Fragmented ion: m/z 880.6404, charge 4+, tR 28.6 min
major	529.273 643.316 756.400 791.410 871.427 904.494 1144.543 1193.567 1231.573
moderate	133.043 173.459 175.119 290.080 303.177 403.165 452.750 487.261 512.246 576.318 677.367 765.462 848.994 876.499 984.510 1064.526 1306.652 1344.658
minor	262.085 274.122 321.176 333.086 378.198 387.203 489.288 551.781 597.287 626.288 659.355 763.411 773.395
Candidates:
- (+229.16)-ASTSTNIC(+57.02)ELC(+57.02)TC(+57.02)GDEM(+15.99)LSC(+57.02)IDLNPEQR	near certain
Modifications: a TMT 6/10/11-plex tag on the N-terminus, carbamidomethylation on C8, carbamidomethylation on C11, carbamidomethylation on C13, oxidation on M17 and carbamidomethylation on C20 | Error: +0.9 ppm | Explained intensity: 88% | Neutral mass: 3518.532 Da
Interpreted peaks: 133.043 immonium C(cam), 175.119 y1, 262.085 internal C(+57.02)T, 274.122 internal IC(+57.02), 290.080 internal C(+57.02)E, 303.177 y2, 333.086 internal C(+57.02)GD, 403.165 internal IC(+57.02)E, 489.288 b3, 512.246 y4-NH3, 529.273 y4, 576.318 b4, 626.288 y5-NH3, 643.316 y5, 659.355 b5-H2O, 677.367 b5, 756.400 y6, 763.411 a6, 773.395 b6-H2O, 791.410 b6, 871.427 y7, 876.499 a7, 904.494 b7, 984.510 y8, 1064.526 b8, 1144.543 y9, 1193.567 b9, 1231.573 y10, 1306.652 b10, 1344.658 y11

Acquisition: The sample comes from Homo sapiens. Sample details: material: sperm from semen; clinical group: normal. The enzyme used for digestion was trypsin. Fragmentation: HCD; instrument: Orbitrap Fusion.